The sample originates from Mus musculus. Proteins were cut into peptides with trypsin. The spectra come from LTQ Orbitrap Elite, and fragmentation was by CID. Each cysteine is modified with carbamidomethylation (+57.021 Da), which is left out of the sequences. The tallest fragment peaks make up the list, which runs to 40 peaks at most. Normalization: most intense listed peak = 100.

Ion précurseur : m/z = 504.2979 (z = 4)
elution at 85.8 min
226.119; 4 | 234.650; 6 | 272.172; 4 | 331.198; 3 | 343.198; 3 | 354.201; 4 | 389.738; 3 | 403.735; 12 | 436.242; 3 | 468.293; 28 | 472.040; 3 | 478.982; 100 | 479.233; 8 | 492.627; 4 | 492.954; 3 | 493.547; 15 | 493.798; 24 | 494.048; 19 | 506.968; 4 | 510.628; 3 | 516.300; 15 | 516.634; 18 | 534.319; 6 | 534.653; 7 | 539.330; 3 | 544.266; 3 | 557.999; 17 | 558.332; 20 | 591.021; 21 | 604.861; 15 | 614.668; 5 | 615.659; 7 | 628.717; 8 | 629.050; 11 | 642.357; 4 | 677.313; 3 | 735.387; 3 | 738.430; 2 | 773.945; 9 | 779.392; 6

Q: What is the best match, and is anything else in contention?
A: [+43.0058]-SLVAHRVPLKPYAAPVPR (fairly high, 85%)

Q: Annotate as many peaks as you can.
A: 226.119 b2-H2O, 234.650 y4 2+, 272.172 y2, 343.198 b3, 354.201 b6 2+, 403.735 b7 2+, 468.293 y4, 516.300 b14 3+, 516.634 b14 3+ iso1, 534.319 y14 3+, 534.653 y14 3+ iso1, 539.330 y5, 557.999 y15 3+, 558.332 y15 3+ iso1, 591.021 y16 3+, 604.861 y11 2+, 628.717 y17 3+, 629.050 y17 3+ iso1, 738.430 b13 2+, 773.945 b14 2+

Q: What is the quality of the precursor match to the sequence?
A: Calculation gives m/z 504.2982, hence an error of -0.5 ppm.

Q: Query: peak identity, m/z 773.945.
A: m/z 773.945 corresponds to b14 2+, i.e. the first 14 residues (SLVAHRVPLKPYAA), charge 2+.

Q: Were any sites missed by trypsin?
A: The chain stayed uncut after R6, which makes 1.